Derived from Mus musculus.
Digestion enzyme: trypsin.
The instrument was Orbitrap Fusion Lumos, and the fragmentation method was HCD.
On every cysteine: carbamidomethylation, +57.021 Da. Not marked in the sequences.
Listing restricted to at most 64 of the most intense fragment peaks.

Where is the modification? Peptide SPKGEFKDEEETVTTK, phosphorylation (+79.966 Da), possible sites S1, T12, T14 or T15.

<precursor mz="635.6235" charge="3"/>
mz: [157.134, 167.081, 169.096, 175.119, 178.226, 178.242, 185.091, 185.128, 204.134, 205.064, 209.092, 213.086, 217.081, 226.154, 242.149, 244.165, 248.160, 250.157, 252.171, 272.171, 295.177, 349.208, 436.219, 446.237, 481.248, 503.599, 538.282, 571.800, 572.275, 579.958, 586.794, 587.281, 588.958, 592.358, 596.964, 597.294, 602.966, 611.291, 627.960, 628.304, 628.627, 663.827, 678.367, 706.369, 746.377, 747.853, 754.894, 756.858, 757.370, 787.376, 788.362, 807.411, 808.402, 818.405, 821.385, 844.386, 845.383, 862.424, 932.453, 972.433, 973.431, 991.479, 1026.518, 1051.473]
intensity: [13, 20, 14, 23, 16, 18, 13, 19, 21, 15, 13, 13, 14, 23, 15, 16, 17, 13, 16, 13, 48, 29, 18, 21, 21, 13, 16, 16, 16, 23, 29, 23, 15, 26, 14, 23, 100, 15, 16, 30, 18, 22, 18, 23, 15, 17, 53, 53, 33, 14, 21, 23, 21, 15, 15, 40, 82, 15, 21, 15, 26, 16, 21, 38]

S[Phospho]PKGEFKDEEETVTTK, modified at S1. y13²⁺ at 756.858, y7 at 807.411 and y9 at 1051.473 can be explained by S1 but not by T12. Judged by y3 at 349.208, y13²⁺ at 756.858 and y9 at 1051.473, the fit is to S1 and not to T14. What is seen for y3 at 349.208, y13²⁺ at 756.858 and y9 at 1051.473 fits S1 and does not fit T15.

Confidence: 99%
Fragment assignments:
| m/z | ion |
|---|---|
| 167.081 | b2-H3PO4 |
| 217.081 | b4-NH3²⁺ |
| 248.160 | y2 |
| 295.177 | b3-H3PO4 |
| 349.208 | y3 |
| 436.219 | b8-H3PO4²⁺ |
| 579.958 | y15³⁺ |
| 602.966 | precursor-H3PO4³⁺ |
| 628.304 | b6-H3PO4 |
| 663.827 | y11²⁺ |
| 678.367 | y6 |
| 747.853 | y13-H2O²⁺ |
| 756.858 | y13²⁺ |
| 807.411 | y7 |
| 1051.473 | y9 |